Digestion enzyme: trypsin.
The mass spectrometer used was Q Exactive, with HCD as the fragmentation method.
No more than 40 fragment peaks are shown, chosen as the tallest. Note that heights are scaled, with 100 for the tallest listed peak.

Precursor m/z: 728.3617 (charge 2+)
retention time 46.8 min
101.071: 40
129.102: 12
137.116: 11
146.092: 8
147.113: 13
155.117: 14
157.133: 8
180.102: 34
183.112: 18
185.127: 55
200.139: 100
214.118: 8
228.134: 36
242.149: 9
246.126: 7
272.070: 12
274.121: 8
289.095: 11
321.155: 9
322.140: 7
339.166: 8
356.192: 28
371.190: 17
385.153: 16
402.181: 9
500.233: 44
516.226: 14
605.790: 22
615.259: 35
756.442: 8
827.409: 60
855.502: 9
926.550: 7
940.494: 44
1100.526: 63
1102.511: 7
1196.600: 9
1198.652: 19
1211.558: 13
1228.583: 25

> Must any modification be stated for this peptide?
Yes, this peptide carries carbamidomethylation on C4 and a heavy SILAC label on R12.

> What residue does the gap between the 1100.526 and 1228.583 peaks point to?
Here the gap is 128.057, a match for glutamine (Q) with its residue mass of 128.059.

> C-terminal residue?
It is arginine (R).

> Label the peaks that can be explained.
185.127: y(1) +R[Label:13C(6)15N(4)] | 371.190: y(3) +AD | 500.233: y(4) +E | 615.259: y(5) +D | 827.409: y(7) +VI | 940.494: y(8) +L | 1100.526: y(9) +C[Carbamidomethyl] | 1228.583: y(10) +Q | 228.134: b(2) +NL | 356.192: b(3) +Q | 516.226: b(4) +C[Carbamidomethyl] | 1211.558: y(10)-NH3 | 605.790: y(10)-H2O^2 | 339.166: b(3)-NH3 | 200.139: a(2) | 242.149: internal LQ | 246.126: internal C[Carbamidomethyl]L-CO | 274.121: internal C[Carbamidomethyl]L | 289.095: internal QC[Carbamidomethyl] | 402.181: internal LQC[Carbamidomethyl] | 101.071: imm. Q

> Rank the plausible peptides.
NLQC[Carbamidomethyl]LVIDEADR[Label:13C(6)15N(4)]
Chance of being right: 0.99